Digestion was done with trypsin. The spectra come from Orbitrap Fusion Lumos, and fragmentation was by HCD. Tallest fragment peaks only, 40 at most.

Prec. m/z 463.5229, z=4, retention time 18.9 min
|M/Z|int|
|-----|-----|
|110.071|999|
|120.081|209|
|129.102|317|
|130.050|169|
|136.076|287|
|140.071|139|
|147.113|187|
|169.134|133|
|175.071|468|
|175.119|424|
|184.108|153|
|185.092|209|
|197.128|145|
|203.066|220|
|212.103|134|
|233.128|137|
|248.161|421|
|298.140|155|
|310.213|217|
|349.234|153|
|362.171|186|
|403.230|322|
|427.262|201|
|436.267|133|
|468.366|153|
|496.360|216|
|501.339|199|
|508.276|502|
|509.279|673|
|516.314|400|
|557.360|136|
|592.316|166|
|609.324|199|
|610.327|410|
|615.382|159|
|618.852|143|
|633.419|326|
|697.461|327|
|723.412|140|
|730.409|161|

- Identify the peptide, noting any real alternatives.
  RLILHHTLHDVIVER
Confidence in the match: 99%
Not ruled out: none close

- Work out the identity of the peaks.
  175.119 [y1]; 403.230 [y3]; 516.314 [y4]; 615.382 [y5]; 730.409 [y6]; 496.360 [b4]; 633.419 [b5]; 436.267 [b7++]; 618.852 [b10++]; 427.262 [b7-H2O++]; 468.366 [a4]; 110.071 [immonium H]

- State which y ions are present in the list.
  y1, y3, y4, y5 and y6.

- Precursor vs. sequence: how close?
  The m/z calculates to 463.5232, so the error is -0.7 ppm.

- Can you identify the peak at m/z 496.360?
  m/z 496.360 corresponds to b4, i.e. the first 4 residues (RLIL), charge 1+.

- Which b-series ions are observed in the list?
  b4, b5, b7 and b10.